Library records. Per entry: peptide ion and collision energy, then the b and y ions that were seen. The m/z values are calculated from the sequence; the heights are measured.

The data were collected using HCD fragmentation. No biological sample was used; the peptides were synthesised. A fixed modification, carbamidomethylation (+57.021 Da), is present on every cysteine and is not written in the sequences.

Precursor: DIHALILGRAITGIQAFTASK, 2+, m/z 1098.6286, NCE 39
147.113/39 "y1"
229.118/20 "b2"
234.145/47 "y2"
305.182/25 "y3"
366.177/100 "b3"
406.230/22 "y4"
437.214/91 "b4"
530.817/10 "b10 2+"
550.298/55 "b5"
553.298/25 "y5"
624.335/11 "y6"
663.382/27 "b6"
666.393/23 "b13 2+"
722.935/14 "b14 2+"
776.466/9 "b7"
786.965/19 "b15 2+"
1331.779/11 "b13"

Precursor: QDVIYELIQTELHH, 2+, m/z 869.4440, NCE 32
156.077/25 "y1"
244.093/63 "b2"
343.161/100 "b3"
456.245/17 "b4"
535.262/8 "y4"
619.309/4 "b5"
636.310/19 "y5"
641.825/2 "y10 2+"
748.351/12 "b6"
764.369/20 "y6"
791.909/2 "b13 2+"
861.435/10 "b7"
877.453/28 "y7"
974.519/3 "b8"
990.537/23 "y8"
1102.578/4 "b9"
1119.579/23 "y9"
1282.643/39 "y10"
1395.727/14 "y11"
1494.795/3 "y12"

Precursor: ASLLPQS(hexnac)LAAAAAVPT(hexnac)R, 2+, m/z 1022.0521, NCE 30
175.119/2 "y1"
272.160/67 "b3"
385.245/27 "b4"
576.299/100 "y3"
610.356/7 "b6"
675.367/20 "y4"
746.404/13 "y5"
781.407/9 "y12 2+"
817.441/16 "y6"
888.479/20 "y7"
959.516/23 "y8"
1030.553/35 "y9"
1143.637/12 "y10"
1155.626/2 "b10"
1658.859/4 "y13"

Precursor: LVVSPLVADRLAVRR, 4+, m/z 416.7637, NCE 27
175.119/5 "y1"
213.160/15 "b2"
385.759/6 "y6 2+"
390.247/1 "y10 3+"
422.598/100 "y11 3+"
451.609/45 "y12 3+"
478.791/6 "y8 2+"
484.632/34 "y13 3+"
517.654/3 "y14 3+"
528.325/12 "y9 2+"
584.867/9 "y10 2+"
633.394/31 "y11 2+"
676.910/18 "y12 2+"
726.444/2 "y13 2+"

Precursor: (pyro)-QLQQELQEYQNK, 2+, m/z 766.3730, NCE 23
147.113/9 "y1"
225.123/8 "b2"
261.156/39 "y2"
353.182/59 "b3"
389.214/31 "y3"
481.241/40 "b4"
552.278/47 "y4"
590.286/12 "y9 2+"
610.283/100 "b5"
654.315/12 "y10 2+"
681.320/54 "y5"
723.367/32 "b6"
809.379/62 "y6"
851.426/5 "b7"
922.463/57 "y7"
980.468/30 "b8"
1051.505/36 "y8"
1143.532/4 "b9"
1179.564/21 "y9"

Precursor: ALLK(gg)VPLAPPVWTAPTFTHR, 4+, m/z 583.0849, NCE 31
175.119/3 "y1"
185.128/13 "b2"
207.116/1 "y3 2+"
280.651/2 "y4 2+"
298.213/4 "b3"
312.178/2 "y2"
368.739/2 "b6 2+"
379.701/26 "y6 2+"
413.226/7 "y3"
415.219/4 "y7 2+"
438.231/2 "y11 3+"
460.800/1 "b8 2+"
470.582/31 "y12 3+"
509.326/2 "b9 2+"
540.350/4 "b4"
558.783/6 "y9 2+"
560.294/10 "y4"
564.307/3 "y15 3+"
608.317/3 "y10 2+"
639.419/13 "b5"
656.844/19 "y11 2+"
661.342/9 "y5"
705.370/100 "y12 2+"
736.472/14 "b6"
740.888/6 "y13 2+"
758.394/45 "y6"
797.430/1 "y14 2+"
829.432/11 "y7"
845.957/6 "y15 2+"
849.556/6 "b7"
920.593/22 "b8"
930.479/11 "y8"
1116.558/9 "y9"
1215.627/1 "y10"
1312.680/3 "y11"

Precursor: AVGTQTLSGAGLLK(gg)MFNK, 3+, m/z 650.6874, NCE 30
131.081/8 "y2 2+"
147.113/26 "y1"
171.113/97 "b2"
228.134/22 "b3"
261.156/49 "y2"
329.182/15 "b4"
391.205/12 "y5 2+"
408.224/46 "y3"
447.747/33 "y6 2+"
457.241/5 "b5"
504.289/8 "y7 2+"
532.800/9 "y8 2+"
539.265/75 "y4"
558.288/6 "b6"
568.318/4 "y9 2+"
596.829/13 "y10 2+"
640.345/25 "y11 2+"
671.372/5 "b7"
696.887/13 "y12 2+"
706.399/4 "b14 2+"
747.411/26 "y13 2+"
781.403/100 "y5"
811.440/13 "y14 2+"
815.426/7 "b9"
861.964/8 "y15 2+"
886.463/5 "b10"
890.475/40 "y16 2+"
894.487/85 "y6"
943.484/14 "b11"
1007.571/14 "y7"
1056.568/6 "b12"
1064.592/58 "y8"
1135.629/14 "y9"
1192.651/43 "y10"
1279.683/71 "y11"
1392.767/14 "y12"
1493.814/9 "y13"

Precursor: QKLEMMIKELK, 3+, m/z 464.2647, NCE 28
147.113/44 "y1"
259.171/6 "y4 2+"
260.197/94 "y2"
315.713/17 "y5 2+"
381.233/17 "y6 2+"
389.239/22 "y3"
446.753/56 "y7 2+"
511.275/33 "y8 2+"
517.334/72 "y4"
567.817/100 "y9 2+"
622.841/17 "b10 2+"
630.419/61 "y5"
631.864/17 "y10 2+"
761.459/28 "y6"
892.499/17 "y7"

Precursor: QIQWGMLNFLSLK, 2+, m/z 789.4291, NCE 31
147.113/26 "y1"
242.150/54 "b2"
347.229/35 "y3"
370.208/27 "b3"
460.313/17 "y4"
607.381/16 "y5"
721.424/22 "y6"
834.508/39 "y7"
1022.570/98 "y9"
1208.650/100 "y10"
1318.661/9 "b11"
1336.708/47 "y11"

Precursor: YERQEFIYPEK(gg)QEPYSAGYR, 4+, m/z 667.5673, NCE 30
175.119/6 "y1"
353.661/3 "b5 2+"
395.204/18 "y3"
407.198/20 "y7 2+"
427.196/14 "b6 2+"
449.214/5 "b3"
466.241/21 "y4"
483.738/5 "b7 2+"
553.273/51 "y5"
565.269/2 "b8 2+"
656.818/11 "y10 2+"
678.317/2 "b10 2+"
706.315/17 "b5"
716.336/16 "y6"
721.339/3 "y11 2+"
769.865/100 "y12 2+"
813.389/60 "y7"
851.397/33 "y13 2+"
853.384/51 "b6"
942.432/15 "y8"
966.468/62 "b7"
1070.490/11 "y9"
1129.531/26 "b8"
1312.628/5 "y10"

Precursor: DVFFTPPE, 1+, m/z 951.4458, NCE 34
215.103/5 "b2"
245.113/32 "y2"
342.166/100 "y3"
362.171/10 "b3"
443.214/4 "y4"
509.239/2 "b4"
610.287/2 "b5"